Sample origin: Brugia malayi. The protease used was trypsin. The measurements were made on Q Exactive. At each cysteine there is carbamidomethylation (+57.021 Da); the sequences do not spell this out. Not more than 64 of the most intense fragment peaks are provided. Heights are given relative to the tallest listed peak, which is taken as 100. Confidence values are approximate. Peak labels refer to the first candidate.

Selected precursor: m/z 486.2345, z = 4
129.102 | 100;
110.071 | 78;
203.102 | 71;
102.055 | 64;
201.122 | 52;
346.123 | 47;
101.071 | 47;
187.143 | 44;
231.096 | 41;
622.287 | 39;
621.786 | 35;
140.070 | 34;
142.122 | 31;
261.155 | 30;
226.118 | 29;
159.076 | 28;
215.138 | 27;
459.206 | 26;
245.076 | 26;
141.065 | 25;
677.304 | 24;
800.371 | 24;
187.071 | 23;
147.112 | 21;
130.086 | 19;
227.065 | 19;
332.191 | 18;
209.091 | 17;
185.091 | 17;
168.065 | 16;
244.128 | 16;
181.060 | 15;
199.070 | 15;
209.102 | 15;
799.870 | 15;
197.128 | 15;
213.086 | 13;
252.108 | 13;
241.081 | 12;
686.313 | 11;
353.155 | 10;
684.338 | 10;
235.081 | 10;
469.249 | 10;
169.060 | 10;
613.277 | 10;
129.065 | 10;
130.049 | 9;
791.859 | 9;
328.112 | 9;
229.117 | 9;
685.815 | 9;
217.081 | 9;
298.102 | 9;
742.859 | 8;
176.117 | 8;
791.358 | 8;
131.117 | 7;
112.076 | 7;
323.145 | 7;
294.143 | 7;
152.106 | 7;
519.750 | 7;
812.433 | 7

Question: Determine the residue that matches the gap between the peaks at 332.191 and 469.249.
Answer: Gap 137.058: histidine (H), residue mass 137.059.

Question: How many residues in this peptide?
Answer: It contains 17 residues.

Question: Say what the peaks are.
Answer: 147.112: y1 | 261.155: y2 | 332.191: y3 | 469.249: y4 | 684.338: y6 | 812.433: y7 | 621.786: y11++ | 685.815: y12++ | 799.870: y14++ | 215.138: b2 | 459.206: b4 | 129.102: y1-H2O | 130.086: y1-NH3 | 244.128: y2-NH3 | 519.750: y9-H2O++ | 613.277: y11-NH3++ | 677.304: y12-NH3++ | 791.358: y14-NH3++ | 197.128: b2-H2O | 187.143: a2 | 323.145: int. NHA | 328.112: int. TED-H2O | 346.123: int. TED | 353.155: int. TNH | 101.071: Imm-Q | 102.055: Imm-E | 110.071: Imm-H | 622.287: y11++ iso1 | 686.313: y12++ iso1 | 791.859: y14-NH3++ iso1 | 800.371: y14++ iso1

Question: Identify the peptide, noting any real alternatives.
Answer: ITEDLQGEEDKTNHANK
Confidence: 99%
Other possibilities: none in contention

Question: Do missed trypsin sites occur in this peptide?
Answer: The number of missed sites is 1: after K11.

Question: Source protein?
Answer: Bm3307 (bma-unc-54.1, A0A0H5S2M8), residues 999 to 1015 (shared; other genes: 1).

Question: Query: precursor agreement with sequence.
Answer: Taking 486.2342 as the calculated m/z, the error equals +0.7 ppm.